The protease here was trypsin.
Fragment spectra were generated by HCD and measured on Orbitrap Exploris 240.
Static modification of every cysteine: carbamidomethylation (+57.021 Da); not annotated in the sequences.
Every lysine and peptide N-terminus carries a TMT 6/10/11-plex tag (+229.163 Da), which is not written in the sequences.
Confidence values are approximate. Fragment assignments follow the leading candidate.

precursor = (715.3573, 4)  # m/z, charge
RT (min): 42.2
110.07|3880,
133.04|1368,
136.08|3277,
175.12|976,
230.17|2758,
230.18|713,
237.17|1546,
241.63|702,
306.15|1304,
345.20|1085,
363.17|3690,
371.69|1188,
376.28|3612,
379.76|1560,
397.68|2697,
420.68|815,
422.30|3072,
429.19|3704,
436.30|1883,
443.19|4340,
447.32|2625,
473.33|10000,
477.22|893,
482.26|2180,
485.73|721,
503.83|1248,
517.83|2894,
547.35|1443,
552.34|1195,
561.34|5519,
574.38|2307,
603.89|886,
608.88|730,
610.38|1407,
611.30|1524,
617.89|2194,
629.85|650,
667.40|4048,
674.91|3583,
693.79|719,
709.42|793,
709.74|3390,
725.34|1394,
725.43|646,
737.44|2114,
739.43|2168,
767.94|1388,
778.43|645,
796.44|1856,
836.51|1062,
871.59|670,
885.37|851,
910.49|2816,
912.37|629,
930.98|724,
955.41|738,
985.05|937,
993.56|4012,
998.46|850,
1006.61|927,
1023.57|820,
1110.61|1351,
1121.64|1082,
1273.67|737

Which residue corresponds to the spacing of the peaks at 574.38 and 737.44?
The residue matching the gap of 163.06 is tyrosine (Y), residue mass 163.06.

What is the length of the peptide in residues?
Length: 21 residues.

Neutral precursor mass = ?
In daltons, 2857.400, from (m/z − 1.00728) × 4.

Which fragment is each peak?
y(2) 473.33
b(5)++ 443.19
immonium H 110.07
b(4)++ 363.17
y(1) 376.28
immonium Y 136.08
tag ion 230.17
y(3) 574.38
b(2) 482.26
y(4) 737.44
y(2)++ 237.17
b(3) 611.30
b(4) 725.34
immonium C(cam) 133.04
b(3)++ 306.15
b(1) 345.20
y(8) 1121.64
y(5) 836.51
y(7) 1006.61
b(5) 885.37
b(6) 998.46
b(15)++ 955.41
y(15)++ 930.98
b(10)++ 693.79
b(2)++ 241.63
y(9)++ 629.85

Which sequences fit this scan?
DHENCISGEDITHN[+0.9840]GIVYTPK
Confidence: confident, 98%

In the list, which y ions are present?
y1, y2, y3, y4, y5, y7, y8, y9 and y15.

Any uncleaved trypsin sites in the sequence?
No.

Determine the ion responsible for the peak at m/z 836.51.
At m/z 836.51: y(5), corresponding to the last 5 residues (VYTPK), charge 1+.